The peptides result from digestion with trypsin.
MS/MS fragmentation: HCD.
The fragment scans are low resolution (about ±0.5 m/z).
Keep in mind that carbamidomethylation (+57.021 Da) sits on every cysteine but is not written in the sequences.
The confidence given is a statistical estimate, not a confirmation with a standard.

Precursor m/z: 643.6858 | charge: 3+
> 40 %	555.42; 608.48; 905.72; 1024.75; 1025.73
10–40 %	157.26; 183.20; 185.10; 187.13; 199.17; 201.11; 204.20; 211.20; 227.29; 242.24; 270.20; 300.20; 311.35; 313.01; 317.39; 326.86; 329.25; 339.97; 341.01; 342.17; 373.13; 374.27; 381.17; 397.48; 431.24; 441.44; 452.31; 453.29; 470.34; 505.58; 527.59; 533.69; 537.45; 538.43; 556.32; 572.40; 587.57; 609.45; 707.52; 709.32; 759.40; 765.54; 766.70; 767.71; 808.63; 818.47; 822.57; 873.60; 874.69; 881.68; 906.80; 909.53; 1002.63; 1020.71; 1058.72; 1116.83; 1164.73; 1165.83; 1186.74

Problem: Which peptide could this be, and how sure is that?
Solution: LRDGIPLGSDPTVAYGLGK, 0.99

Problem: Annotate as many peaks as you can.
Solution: 204.20 [y2+] | 242.24 [a2+] | 270.20 [b2+] | 317.39 [y3+] | 326.86 [b6++] | 374.27 [y4+] | 453.29 [y9++] | 537.45 [y5+] | 555.42 [b5+] | 556.32 [b5+ M+1] | 608.48 [y6+] | 609.45 [y6+ M+1] | 707.52 [y7+] | 765.54 [b7+] | 766.70 [b7+ M+1] | 808.63 [y8+] | 822.57 [b8+] | 905.72 [y9+] | 906.80 [y9+ M+1] | 1002.63 [y10-H2O+] | 1020.71 [y10+] | 1024.75 [b10+] | 1164.73 [y12+] | 1165.83 [y12+ M+1]

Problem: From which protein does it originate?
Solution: Endolytic murein transglycosylase (mltG, Q9RRE0), residues 243 to 261.

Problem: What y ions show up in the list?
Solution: y2, y3, y4, y5, y6, y7, y8, y9, y10 and y12.

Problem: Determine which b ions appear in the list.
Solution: b2, b5, b6, b7, b8 and b10.